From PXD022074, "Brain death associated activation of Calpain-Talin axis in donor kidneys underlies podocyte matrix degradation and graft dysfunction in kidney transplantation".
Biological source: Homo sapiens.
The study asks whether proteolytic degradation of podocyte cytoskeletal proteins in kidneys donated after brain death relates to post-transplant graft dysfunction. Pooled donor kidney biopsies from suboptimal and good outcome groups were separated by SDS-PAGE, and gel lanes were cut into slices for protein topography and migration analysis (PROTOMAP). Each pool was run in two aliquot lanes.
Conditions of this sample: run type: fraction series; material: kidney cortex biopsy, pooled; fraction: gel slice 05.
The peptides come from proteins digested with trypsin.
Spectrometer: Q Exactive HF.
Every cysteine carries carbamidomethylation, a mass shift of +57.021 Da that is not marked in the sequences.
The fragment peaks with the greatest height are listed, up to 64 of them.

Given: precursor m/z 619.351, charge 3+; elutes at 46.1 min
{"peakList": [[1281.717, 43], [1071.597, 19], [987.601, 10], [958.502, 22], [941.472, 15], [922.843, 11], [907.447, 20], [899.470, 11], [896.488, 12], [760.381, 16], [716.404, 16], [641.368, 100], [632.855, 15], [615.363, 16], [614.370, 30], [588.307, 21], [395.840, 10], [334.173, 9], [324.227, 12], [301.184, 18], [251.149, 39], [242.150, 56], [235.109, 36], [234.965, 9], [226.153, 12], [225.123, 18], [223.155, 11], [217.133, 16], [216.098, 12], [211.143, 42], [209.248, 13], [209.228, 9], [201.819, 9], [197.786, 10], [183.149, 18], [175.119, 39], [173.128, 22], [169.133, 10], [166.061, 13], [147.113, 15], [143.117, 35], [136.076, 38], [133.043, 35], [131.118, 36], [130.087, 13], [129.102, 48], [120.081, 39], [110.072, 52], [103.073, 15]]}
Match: LQYAVPIINQKGEVAGR (90%)
PTMs: none
Molecular formula: C83H138N24O24
Calculated monoisotopic mass: 1855.0316 Da
Backbone bonds with an ion: 7 of 16
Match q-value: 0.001
Taxon: Homo sapiens
Order not fixed by the main ion series: L1-Q2, Y3-V5, P6-I7, N9-Q10, G12-G16
Ion assignments: 136.08 = imm(Y) | 175.12 = y1 | 225.12 = b2-NH3 | 242.15 = b2 | 324.23 = internal PII | 334.17 = internal YAV | 588.31 = y6 | 632.86 = y12-NH3++ | 641.37 = y12++ | 716.40 = y7 | 941.47 = y9-NH3 | 958.50 = y9 | 1071.60 = y10 | 1281.72 = y12